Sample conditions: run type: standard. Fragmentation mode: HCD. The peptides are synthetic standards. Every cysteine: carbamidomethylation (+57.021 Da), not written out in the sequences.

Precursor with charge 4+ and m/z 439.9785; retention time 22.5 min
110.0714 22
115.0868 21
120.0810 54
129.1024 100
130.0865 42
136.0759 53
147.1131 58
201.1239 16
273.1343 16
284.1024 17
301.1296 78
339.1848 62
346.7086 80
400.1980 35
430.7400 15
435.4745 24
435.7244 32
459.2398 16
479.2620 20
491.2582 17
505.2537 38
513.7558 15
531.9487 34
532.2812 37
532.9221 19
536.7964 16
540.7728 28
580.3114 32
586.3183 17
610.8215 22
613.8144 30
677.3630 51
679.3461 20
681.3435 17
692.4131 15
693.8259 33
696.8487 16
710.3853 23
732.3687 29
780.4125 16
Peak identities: 129.1024 y1-H2O; 301.1296 b2; 339.1848 y6(2+); 147.1131 y1; 120.0810 immonium F; 136.0759 immonium Y; 677.3630 y6; 130.0865 y1-NH3; 505.2537 b8(2+); 532.2812 y14(3+) 13C; 400.1980 b3; 531.9487 y14(3+); 435.7244 parent-NH3(4+); 580.3114 y5; 540.7728 b9(2+); 435.4745 parent-H2O(4+); 110.0714 immonium H; 479.2620 y4; 586.3183 y11(2+); 696.8487 b12(2+); 201.1239 y2-NH3; 273.1343 a2
Suggested sequence: YHVWTKGHAPTNFAK
Assignment confidence: 99%
Precursor mass error: +0.2 ppm
Explained intensity: 67%
Backbone bonds with an ion: 10 of 14
Neutral mass: 1755.885 Da
Residues the ladder does not order: T5-H8, F13-A14